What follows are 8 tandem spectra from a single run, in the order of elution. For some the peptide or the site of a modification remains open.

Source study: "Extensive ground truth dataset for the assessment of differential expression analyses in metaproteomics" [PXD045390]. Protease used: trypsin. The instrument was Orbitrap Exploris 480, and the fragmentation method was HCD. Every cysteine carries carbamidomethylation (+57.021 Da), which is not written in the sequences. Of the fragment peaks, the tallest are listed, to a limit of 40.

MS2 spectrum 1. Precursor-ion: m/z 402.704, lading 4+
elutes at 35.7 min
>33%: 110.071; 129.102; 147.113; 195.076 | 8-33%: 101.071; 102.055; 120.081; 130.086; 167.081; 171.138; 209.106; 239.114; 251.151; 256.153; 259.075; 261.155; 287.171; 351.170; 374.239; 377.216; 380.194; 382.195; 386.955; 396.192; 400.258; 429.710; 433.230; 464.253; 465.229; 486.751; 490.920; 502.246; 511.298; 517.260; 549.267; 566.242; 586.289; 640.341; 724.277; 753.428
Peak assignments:
- 147.113: y1 +K
- 261.155: y2 +N
- 374.239: y3 +L
- 511.298: y4 +H
- 256.153: y4++
- 640.341: y5 +E
- 753.428: y6 +I
- 377.216: y6++
- 129.102: y1-H2O
- 130.086: y1-NH3
- 380.194: int HIE
- 102.055: immonium E
- 110.071: immonium H
Ranking: {"M(+15.99)DTRPTHIEHLNK": "99%"}
Share of listed intensity explained: 53% | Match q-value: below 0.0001

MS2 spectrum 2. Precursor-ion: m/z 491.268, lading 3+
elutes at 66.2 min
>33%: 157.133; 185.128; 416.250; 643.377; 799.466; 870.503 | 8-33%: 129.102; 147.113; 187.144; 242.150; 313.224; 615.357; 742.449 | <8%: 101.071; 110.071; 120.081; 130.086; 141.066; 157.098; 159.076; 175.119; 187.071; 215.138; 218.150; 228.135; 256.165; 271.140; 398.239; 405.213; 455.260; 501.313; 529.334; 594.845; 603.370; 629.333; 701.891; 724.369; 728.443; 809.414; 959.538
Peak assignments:
- 147.113: y1 +K
- 218.150: y2 +A
- 629.333: y12++
- 215.138: b2 +TL
- 129.102: y1-H2O
- 130.086: y1-NH3
- 313.224: y3-H2O
- 187.144: a2
- 110.071: immonium H
- 120.081: immonium F
Ranking: {"TLTFNGHEAAVLAK": "60%"}

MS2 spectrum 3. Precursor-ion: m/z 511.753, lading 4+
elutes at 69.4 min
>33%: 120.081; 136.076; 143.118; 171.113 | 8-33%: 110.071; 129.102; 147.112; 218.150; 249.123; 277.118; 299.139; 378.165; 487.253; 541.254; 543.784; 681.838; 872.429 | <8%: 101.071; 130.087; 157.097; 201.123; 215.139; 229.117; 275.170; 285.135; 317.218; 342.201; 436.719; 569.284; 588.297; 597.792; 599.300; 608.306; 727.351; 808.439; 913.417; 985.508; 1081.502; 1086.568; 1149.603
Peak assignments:
- 147.112: y1 +K
- 218.150: y2 +A
- 275.170: y3 +G
- 487.253: y5 +PD
- 588.297: y6 +T
- 129.102: y1-H2O
- 130.087: y1-NH3
- 201.123: y2-NH3
- 299.139: a2
- 157.097: int GV
- 229.117: int EV
- 285.135: int FH
- 101.071: immonium Q
- 110.071: immonium H
- 120.081: immonium F
- 136.076: immonium Y
Ranking: {"YYGVQFHPEVVHTPDGAK": "90%"}
Share of listed intensity explained: 49% | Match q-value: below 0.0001

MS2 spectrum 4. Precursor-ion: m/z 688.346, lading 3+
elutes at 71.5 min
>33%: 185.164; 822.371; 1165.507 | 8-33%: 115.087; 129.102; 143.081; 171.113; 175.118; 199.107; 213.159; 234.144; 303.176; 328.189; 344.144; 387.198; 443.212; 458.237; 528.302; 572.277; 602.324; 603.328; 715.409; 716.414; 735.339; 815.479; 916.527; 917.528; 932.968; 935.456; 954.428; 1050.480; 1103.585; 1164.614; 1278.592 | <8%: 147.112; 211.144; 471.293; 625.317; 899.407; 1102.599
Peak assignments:
- 147.112: y1 +K
- 234.144: y2 +S
- 625.317: y5 +YDI
- 1164.614: y10
- 932.968: y17++
- 199.107: b2 +TP
- 129.102: y1-H2O
- 171.113: a2
Ranking: {"TPGAQDNSKPTEVIYDISK": "90%"}
Share of listed intensity explained: 13% | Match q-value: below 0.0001
Looks chimeric with: VLDDISYNAPDR, 2+, precursor 689.33. Ions: y1 175.118, b2 213.159, b3 328.189, y3 387.198, b4 443.212, y4 458.237, y5 572.277, y6 735.339, y7 822.371, y8 935.456, y9 1050.480, y10 1165.507, y11 1278.592

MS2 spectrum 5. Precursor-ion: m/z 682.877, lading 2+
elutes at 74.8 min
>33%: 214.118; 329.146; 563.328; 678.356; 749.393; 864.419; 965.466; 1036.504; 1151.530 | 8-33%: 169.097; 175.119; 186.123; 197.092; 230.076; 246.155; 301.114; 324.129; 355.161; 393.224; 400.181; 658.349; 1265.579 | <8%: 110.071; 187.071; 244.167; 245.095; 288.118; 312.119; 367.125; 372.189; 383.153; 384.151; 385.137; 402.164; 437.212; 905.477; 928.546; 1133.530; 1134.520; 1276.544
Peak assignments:
- 244.167: y2 +PK
- 928.546: y10
- 187.071: b2 +DA
- 324.129: b3 +H
- 437.212: b4 +I
- 110.071: immonium H
Ranking: {"DAHIALLSAASAPK": "90%"}
Share of listed intensity explained: 5% | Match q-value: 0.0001
Looks chimeric with: VNDATDADGLFAR, 2+, precursor 682.83. Ions: y1 175.119, b2 214.118, y2 246.155, b3 329.146, y3 393.224, b4 400.181, y5 563.328, y6 678.356, y7 749.393, y8 864.419, y9 965.466, y10 1036.504, y11 1151.530, y12 1265.579

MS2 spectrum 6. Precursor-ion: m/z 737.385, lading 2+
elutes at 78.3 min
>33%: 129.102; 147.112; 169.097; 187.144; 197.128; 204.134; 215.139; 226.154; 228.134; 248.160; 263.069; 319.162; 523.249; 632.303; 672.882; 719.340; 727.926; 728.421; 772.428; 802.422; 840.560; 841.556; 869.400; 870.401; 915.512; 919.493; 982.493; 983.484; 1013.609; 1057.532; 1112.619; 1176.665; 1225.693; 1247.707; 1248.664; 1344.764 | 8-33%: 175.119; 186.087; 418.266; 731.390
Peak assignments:
- 147.112: y1 +K
- 248.160: y2 +T
- 129.102: y1-H2O
Ranking: {"(-17.03)-QKIEDQIGM(+15.99)AITK": "55%", "FIRYYWNARGK": "20%"}
Another sequence also explains some of the peaks.

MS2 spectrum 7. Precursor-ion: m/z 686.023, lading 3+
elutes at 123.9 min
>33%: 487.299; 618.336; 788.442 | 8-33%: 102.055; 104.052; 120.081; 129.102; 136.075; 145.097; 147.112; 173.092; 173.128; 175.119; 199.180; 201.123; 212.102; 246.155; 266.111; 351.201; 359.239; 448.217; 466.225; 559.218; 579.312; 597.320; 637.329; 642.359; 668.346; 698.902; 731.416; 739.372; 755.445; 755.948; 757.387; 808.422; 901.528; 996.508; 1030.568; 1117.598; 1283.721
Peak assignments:
- 175.119: y1 +R
- 246.155: y2 +A
- 359.239: y3 +I
- 487.299: y4 +Q
- 618.336: y5 +M
- 731.416: y6 +L
- 788.442: y7 +G
- 901.528: y8 +L
- 1030.568: y9 +E
- 1117.598: y10 +S
- 597.320: b6
- 808.422: b8 +PN
- 266.111: b3-H2O
- 466.225: b5-H2O
- 579.312: b6-H2O
- 102.055: a1
- 173.128: int LS-CO
- 201.123: int LS
- 212.102: int PN
- 559.218: int PNMSE
- 104.052: immonium M
Ranking: {"EGPLSLPNMSELGLMQIAR": "99%"}
Share of listed intensity explained: 65% | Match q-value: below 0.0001

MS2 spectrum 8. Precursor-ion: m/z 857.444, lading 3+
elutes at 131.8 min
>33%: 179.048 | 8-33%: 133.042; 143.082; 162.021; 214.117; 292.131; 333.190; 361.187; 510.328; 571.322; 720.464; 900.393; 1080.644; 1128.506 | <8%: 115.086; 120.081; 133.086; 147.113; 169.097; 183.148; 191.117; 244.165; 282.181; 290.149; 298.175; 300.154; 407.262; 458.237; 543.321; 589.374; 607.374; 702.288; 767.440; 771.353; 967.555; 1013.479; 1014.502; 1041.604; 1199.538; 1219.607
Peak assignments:
- 179.048: y1 +C
- 292.131: y2 +L
- 143.082: b2 +AA
- 214.117: b3 +A
- 361.187: b4 +F
- 458.237: b5 +P
- 571.322: b6 +I
- 767.440: b8 +PV
- 967.555: b10 +TV
- 1080.644: b11 +L
- 115.086: a2
- 333.190: a4
- 290.149: int AAF
- 298.175: int PVT
- 300.154: int IDA
- 407.262: int PIPV
- 510.328: int PVTVL
- 607.374: int PIPVTV
- 120.081: immonium F
- 133.042: immonium C(cam)
Ranking: {"AAAFPIPVTVLPDTLTNEEIDALC": "90%"}
Share of listed intensity explained: 72% | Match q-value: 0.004